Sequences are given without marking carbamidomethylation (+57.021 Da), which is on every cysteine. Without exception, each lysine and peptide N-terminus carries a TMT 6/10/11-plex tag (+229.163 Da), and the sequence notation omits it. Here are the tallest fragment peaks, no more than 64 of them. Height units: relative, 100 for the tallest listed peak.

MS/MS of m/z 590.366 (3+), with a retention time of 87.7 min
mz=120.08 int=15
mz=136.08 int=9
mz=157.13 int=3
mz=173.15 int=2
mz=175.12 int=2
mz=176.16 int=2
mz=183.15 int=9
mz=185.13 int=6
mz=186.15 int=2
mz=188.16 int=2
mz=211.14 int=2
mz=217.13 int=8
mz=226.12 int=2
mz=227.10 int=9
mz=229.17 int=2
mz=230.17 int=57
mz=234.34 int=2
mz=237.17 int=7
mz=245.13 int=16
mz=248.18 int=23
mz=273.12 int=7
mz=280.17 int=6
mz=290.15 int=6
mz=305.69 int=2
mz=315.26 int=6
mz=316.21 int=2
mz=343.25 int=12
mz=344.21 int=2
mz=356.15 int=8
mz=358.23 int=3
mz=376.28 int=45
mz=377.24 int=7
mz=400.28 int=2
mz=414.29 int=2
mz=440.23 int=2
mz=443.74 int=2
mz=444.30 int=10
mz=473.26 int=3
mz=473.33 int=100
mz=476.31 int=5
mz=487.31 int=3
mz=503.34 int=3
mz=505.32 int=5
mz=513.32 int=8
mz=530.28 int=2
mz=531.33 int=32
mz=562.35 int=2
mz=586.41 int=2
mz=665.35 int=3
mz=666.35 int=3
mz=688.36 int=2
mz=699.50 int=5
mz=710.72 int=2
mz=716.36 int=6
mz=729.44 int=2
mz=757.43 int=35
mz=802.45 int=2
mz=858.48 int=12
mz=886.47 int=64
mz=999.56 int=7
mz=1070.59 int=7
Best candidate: LTSPEEIALLPK
How sure: high
Could also be: n/a
Molecular formula: C76[13C]8H143N15[15N]2O23 | Calculated mass: 1768.0752 Da | Taxon: Mus musculus
Annotated peaks: 157.13 [int. IA-CO] | 183.15 [int. LP-CO] | 185.13 [int. IA] | 211.14 [int. LP] | 227.10 [int. PE] | 230.17 [intact tag] | 237.17 [y2 2+] | 315.26 [a1] | 343.25 [b1] | 356.15 [int. PEE] | 376.28 [y1] | 444.30 [b2] | 473.33 [y2] | 503.34 [a3] | 513.32 [b3-H2O] | 531.33 [b3] | 562.35 [y8-H2O 2+] | 586.41 [y3] | 699.50 [y4] | 729.44 [a5] | 757.43 [b5] | 858.48 [a6] | 886.47 [b6] | 999.56 [b7] | 1070.59 [b8]

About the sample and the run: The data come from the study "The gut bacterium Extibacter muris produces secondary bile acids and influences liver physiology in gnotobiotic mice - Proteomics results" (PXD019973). The sample originates from Mus musculus. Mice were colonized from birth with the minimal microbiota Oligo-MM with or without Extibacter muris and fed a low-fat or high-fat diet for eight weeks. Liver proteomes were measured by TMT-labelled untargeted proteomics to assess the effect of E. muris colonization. Liver lysed in urea/CHAPS buffer, desalted, TMT-10-plex labelled; nano-UPLC (C18, 150 min gradient) on Q Exactive HF; search against mouse UniProt in ProteomeDiscoverer 2.2. Experimental condition: material: liver. The sample was digested using trypsin. Instrument used: Q Exactive HF.